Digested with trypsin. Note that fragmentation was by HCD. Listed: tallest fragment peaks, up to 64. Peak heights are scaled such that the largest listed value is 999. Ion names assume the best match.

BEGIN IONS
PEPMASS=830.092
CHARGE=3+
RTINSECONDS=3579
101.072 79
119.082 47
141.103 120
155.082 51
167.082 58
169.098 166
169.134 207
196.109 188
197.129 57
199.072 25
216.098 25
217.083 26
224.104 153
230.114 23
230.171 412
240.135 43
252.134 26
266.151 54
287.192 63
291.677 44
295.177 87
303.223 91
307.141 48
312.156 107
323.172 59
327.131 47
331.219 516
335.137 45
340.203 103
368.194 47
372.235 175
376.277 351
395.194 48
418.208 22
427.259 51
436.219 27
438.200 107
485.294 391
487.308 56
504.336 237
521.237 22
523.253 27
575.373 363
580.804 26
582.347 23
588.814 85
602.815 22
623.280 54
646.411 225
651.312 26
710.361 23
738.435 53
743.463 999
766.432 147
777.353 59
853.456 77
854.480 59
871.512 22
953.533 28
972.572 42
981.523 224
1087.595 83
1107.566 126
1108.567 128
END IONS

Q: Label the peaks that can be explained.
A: y1 = 376.277, y2 = 504.336, y3 = 575.373, y4 = 646.411, y5 = 743.463, y5++ = 372.235, y7 = 972.572, y8 = 1087.595, b1 = 331.219, b3 = 485.294, b4 = 582.347, b6 = 766.432, b7 = 853.456, b8 = 981.523, y2-NH3 = 487.308, b10-H3PO4 = 1107.566, a1 = 303.223, a6 = 738.435, a8 = 953.533, PA-CO internal = 141.103, PG internal = 155.082, PA internal = 169.098, PV-CO internal = 169.134, PV internal = 197.129, DT-H2O internal = 199.072, SQ internal = 216.098, DT internal = 217.083, TQ internal = 230.114, PAA internal = 240.135, PGP internal = 252.134, PVD internal = 312.156, QPAA internal = 368.194, PGPPS internal = 436.219, PGPPSS internal = 523.253, immonium Q = 101.072, cleaved tag = 230.171, b10-H3PO4 iso1 = 1108.567

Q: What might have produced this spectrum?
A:
- [+229.1629]-TPGPPSSQGS[+79.9663]PVDTQPAAQK[+229.1629] (0.99)

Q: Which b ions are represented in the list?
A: b1, b3, b4, b6, b7 and b8.

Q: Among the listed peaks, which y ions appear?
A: y1, y2, y3, y4, y5, y7 and y8.

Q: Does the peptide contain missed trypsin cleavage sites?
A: Missed cleavages: none.

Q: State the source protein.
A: Synaptojanin-1 (Synj1, Q8CHC4), residues 1075 to 1094.